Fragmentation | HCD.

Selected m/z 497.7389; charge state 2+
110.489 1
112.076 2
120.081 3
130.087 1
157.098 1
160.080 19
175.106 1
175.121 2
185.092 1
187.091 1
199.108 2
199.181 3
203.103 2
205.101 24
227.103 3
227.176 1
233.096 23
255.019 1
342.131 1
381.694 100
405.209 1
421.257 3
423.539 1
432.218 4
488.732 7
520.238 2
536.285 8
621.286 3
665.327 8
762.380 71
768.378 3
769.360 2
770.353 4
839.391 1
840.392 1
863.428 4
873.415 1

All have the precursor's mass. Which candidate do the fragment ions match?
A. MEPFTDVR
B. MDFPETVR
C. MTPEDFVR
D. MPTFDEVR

C fits best.

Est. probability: 99%
Identified fragments:
- 120.081: imm(F)
- 175.121: y1
- 199.108: internal-TP
- 205.101: a2
- 227.103: internal-PE
- 233.096: b2
- 342.131: internal-PED
- 381.694: y6++
- 421.257: y3
- 432.218: y7++
- 488.732: p-H2O++
- 536.285: y4
- 665.327: y5
- 762.380: y6
- 863.428: y7